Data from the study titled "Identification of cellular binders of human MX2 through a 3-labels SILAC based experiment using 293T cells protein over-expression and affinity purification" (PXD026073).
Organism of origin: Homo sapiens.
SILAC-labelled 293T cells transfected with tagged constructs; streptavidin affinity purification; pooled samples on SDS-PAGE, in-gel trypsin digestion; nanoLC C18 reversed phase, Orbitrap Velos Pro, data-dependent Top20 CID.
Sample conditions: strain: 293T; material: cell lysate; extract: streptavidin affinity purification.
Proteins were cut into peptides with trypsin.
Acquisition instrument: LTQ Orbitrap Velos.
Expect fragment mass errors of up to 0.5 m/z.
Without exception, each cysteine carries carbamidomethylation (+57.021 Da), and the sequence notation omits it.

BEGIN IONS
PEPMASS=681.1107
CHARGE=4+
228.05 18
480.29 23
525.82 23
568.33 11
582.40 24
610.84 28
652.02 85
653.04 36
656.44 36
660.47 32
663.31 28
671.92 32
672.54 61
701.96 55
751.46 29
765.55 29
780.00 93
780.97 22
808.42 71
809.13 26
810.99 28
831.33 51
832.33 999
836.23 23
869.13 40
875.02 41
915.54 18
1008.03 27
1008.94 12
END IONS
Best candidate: VQAER(+6)PDTM(ox)LGVVCGALHVADVSLR(+6) 90%
Modifications: a heavy SILAC label on R5, oxidation on M9 and a heavy SILAC label on R25; Protein: Acetyl-CoA carboxylase 1 (ACACA, Q13085); Location: 621-645; Neutral mass: 2720.414 Da; Residues the ladder does not order: A3-M9, V13-H18, V19-D21, V22-R25
Ion assignments:
m/z 480.29: y4
m/z 765.55: y7 +VAD
m/z 701.96: y13^2
m/z 751.46: y14^2 +V
m/z 780.00: y15^2 +G
m/z 832.33: y23^3
m/z 875.02: y24^3 +Q
m/z 228.05: b2 +VQ
m/z 525.82: b9^2
m/z 582.40: b10^2 +L
m/z 610.84: b11^2 +G
m/z 660.47: b12^2 +V